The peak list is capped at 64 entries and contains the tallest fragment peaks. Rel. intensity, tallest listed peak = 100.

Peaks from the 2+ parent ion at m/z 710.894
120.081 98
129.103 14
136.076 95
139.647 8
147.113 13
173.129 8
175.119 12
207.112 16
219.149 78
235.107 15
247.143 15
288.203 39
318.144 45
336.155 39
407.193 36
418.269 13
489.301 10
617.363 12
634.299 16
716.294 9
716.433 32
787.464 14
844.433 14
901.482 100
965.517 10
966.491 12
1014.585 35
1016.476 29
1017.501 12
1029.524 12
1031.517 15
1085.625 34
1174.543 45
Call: ATYAINAVQASLAK
Estimated probability: 0.99
Modifications: none; Molecular formula: C63H105N17O20; Calculated mass: 1419.7722 Da; Explained intensity: 41%; Cleavages seen: 8 of 13; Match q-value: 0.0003; Measured neutral mass: 1419.773 Da
Labelled peaks:
136.076 Y immonium
318.144 b3-H2O+
336.155 b3+
407.193 b4+
1014.585 y10+
1085.625 y11+
716.433 y7+
129.103 y1-H2O+
787.464 y8+
147.113 y1+
418.269 y4+
617.363 y6+
489.301 y5+

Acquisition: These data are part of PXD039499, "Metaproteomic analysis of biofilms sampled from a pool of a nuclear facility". Recorded for this sample: organism: biofilm bacterial community (Sphingomonas, Caulobacter, Acidovorax); material: biofilm scraped from pool wall; setting: storage pool for radioactive materials in a nuclear facility. Digestion of the proteins employed trypsin. The mass spectrometer used for acquisition was Q Exactive HF.